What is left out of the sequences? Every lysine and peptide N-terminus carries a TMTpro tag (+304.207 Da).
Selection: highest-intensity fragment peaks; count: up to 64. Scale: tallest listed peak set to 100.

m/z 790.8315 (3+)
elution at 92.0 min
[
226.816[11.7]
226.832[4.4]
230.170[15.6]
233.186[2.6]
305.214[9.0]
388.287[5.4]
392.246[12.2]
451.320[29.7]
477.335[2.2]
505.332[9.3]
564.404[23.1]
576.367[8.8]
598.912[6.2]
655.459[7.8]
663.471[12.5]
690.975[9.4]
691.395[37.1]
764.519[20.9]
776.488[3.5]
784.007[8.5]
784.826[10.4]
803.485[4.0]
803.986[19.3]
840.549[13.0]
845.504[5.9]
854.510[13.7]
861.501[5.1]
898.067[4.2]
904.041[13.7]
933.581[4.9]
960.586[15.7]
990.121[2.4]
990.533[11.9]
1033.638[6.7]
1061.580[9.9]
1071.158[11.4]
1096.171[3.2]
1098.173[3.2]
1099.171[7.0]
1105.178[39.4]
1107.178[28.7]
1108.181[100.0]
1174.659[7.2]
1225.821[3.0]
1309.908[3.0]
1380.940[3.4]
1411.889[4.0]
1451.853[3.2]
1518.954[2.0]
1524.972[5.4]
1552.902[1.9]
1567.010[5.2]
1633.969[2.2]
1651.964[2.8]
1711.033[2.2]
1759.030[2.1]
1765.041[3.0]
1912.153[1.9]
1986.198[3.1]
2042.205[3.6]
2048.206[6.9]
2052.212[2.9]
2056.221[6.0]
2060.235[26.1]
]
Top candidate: SLADIGEALKTVLK (99%)
Molecular formula: C89[13C]21H191N19[15N]6O30
Mass error: +0.5 ppm
Bonds covered: 13 of 13
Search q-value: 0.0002
Measured neutral mass: 2369.473 Da
Peak assignments: 305.21 = cleaved tag, 392.25 = b1, 451.32 = y1, 477.34 = a2, 505.33 = b2, 564.40 = y2, 576.37 = b3, 598.91 = y5++, 655.46 = y6++, 663.47 = y3, 690.98 = y7++, 691.40 = b4, 764.52 = y4, 784.01 = y9++, 784.83 = parent-H2O+++, 803.99 = b10++, 840.55 = y10++, 845.50 = b11-H2O++, 854.51 = b11++, 861.50 = b6, 898.07 = y11++, 904.04 = b12++, 933.58 = y12++, 960.59 = b13++, 990.12 = y13++, 990.53 = b7, 1061.58 = b8, 1174.66 = b9, 1309.91 = y6, 1380.94 = y7, 1567.01 = y9

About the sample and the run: Proteins were subjected to digestion with trypsin. The data come from Orbitrap Fusion Lumos.